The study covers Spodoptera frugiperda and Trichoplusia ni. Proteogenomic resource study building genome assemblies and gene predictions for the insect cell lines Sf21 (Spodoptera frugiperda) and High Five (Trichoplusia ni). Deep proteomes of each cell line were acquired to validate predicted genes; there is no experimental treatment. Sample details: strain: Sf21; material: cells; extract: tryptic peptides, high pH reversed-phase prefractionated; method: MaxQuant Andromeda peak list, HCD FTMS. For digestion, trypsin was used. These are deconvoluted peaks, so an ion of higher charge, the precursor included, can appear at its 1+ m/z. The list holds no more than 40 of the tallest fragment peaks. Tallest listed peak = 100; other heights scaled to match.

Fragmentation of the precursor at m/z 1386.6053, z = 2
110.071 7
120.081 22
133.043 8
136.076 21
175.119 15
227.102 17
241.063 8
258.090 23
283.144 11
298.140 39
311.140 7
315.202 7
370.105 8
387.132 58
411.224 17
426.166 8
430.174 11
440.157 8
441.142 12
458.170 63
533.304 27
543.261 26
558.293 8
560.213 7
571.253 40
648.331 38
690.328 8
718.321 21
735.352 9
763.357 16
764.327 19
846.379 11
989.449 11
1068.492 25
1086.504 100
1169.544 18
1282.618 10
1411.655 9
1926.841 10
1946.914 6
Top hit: C(cam)PEALFQPSFLGMEAC(cam)GIHETTYN (prob. 0.90)
Modifications: carbamidomethylation on C1 and carbamidomethylation on C16 | Formula: C121H178N30O39S3 | Mass error: -2.5 ppm | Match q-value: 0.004 | Measured neutral mass: 2771.196 Da | Peptide ends: one end was not made by the enzyme | Residues the ladder does not order: C1-P2, P8-I18, H19-N24
Peaks accounted for: {"110.07": "Imm-H", "120.08": "Imm-F", "133.04": "a1", "136.08": "Imm-Y", "258.09": "b2", "298.14": "internal PEA", "387.13": "b3", "411.22": "internal PEAL", "430.17": "a4", "440.16": "b4-H2O", "458.17": "b4", "543.26": "a5", "558.29": "internal PEALF", "571.25": "b5", "690.33": "a6", "718.32": "b6", "764.33": "y6", "846.38": "b7", "1926.84": "y17"}